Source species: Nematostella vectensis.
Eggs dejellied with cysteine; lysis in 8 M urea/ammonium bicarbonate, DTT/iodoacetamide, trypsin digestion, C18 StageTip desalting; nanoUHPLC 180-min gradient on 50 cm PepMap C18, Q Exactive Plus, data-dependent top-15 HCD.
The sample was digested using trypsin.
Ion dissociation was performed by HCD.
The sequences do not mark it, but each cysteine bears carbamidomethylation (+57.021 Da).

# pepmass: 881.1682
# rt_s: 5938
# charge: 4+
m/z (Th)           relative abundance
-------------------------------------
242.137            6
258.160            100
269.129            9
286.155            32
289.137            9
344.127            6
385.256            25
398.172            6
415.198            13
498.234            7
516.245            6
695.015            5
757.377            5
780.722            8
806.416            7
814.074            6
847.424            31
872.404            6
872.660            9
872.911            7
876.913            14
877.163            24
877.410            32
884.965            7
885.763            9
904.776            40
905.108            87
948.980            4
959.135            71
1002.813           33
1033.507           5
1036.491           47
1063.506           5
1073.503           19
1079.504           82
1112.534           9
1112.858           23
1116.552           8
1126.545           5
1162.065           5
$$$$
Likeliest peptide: WVETMYGDTVAWGEERPNQRPGETFAEPLR
Est. probability: 0.90
Mods: none | Chemical formula: C156H229N43O49S | Calculated monoisotopic mass: 3520.6470 Da | Mass error: -0.9 ppm | Share of listed intensity explained: 84% | Cleavages seen: 13 of 29 | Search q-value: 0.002 | Protein's organism: Nematostella vectensis
Fragment ions: 258.16 (a2) | 286.16 (b2) | 385.26 (y3) | 415.20 (b3) | 498.23 (b4-18) | 516.25 (b4) | 695.02 (y18^3) | 780.72 (y20^3) | 806.42 (y14^2) | 847.42 (y22^3) | 876.91 (precursor-17^4) | 877.16 (precursor-17^4 iso1) | 877.41 (precursor-17^4 iso2) | 885.76 (y23^3) | 904.78 (y24^3) | 905.11 (y24^3 iso1) | 948.98 (y16^2) | 959.14 (y25^3) | 1002.81 (y26^3) | 1033.51 (y18-17^2) | 1036.49 (y27^3) | 1079.50 (y28^3) | 1112.53 (y29^3) | 1126.55 (y19-17^2) | 1162.07 (y20-17^2)